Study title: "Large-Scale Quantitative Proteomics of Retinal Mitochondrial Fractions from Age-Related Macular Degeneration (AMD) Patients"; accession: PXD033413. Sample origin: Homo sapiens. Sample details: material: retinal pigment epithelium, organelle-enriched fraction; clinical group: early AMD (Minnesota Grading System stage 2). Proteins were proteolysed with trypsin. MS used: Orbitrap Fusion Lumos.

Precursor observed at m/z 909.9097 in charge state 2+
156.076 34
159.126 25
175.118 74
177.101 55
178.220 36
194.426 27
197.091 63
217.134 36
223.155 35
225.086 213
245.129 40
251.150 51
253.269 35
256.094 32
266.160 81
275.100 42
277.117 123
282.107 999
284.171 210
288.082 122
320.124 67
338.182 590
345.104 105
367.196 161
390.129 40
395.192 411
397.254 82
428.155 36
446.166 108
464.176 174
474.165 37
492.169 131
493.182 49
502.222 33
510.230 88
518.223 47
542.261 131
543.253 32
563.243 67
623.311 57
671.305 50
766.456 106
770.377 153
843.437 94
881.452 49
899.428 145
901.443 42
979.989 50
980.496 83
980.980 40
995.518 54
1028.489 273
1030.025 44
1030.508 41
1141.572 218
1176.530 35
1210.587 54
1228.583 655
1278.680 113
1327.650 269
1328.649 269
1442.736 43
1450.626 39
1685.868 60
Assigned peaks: 175.12 (y1 +R), 338.18 (y2 +Y), 510.23 (y4 +GD), 623.31 (y5 +L), 770.38 (y6 +F), 899.43 (y7 +E), 1028.49 (y8 +E), 1141.57 (y9 +L), 1228.58 (y10 +S), 1327.65 (y11 +V), 288.08 (b3 +N[+0.9840]GD), 345.10 (b4 +G), 492.17 (b5 +F), 1210.59 (y10-18), 474.17 (b5-18), 464.18 (a5), 320.12 (int DGF), 1328.65 (y11 M+1)
Match: N[+0.9840]GDGFVSLEEFLGDYR, secure
Mods: deamidation on N1
Molecular formula: C81H115N19O29
Mass error: -3.3 ppm
Matched intensity: 45%
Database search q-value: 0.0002
From protein: Reticulocalbin-2 (RCN2, Q14257)
Measured neutral mass: 1817.805 Da